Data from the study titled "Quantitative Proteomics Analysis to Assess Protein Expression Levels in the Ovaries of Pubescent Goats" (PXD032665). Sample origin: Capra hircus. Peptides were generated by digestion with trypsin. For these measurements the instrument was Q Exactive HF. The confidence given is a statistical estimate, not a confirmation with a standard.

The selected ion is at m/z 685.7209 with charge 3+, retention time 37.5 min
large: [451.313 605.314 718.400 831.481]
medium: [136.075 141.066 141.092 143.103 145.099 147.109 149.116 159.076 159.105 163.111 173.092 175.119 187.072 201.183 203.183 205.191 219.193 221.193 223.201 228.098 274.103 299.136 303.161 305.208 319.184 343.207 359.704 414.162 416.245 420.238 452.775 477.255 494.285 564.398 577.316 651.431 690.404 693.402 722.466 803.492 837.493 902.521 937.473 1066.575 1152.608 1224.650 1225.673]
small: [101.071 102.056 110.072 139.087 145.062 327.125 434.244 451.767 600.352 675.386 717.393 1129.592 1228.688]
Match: (itraq8)-DGQLIATGSADASIK(itraq8)
Confidence: 99%
Calculated monoisotopic mass: 2054.1469 Da
Error: -2.9 ppm
Share of listed intensity explained: 53%
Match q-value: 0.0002
From protein: Cleavage stimulation factor subunit 1 (CSTF1, A0A8C2P0H6)
Location: 160-174
Observed mass: 2054.141 Da
Assignments: 101.071: imm Q | 141.066: internal TG-18 | 159.076: internal TG | 173.092: internal AT | 274.103: internal SAD | 305.208: intact tag | 420.238: b1 | 451.313: y1 | 477.255: b2 | 564.398: y2 | 577.316: y9^2+ | 605.314: b3 | 651.431: y3 | 690.404: a4 | 717.393: y12-17^2+ | 718.400: b4 | 722.466: y4 | 831.481: b5 | 837.493: y5 | 902.521: b6 | 1129.592: b9-18 | 1224.650: y10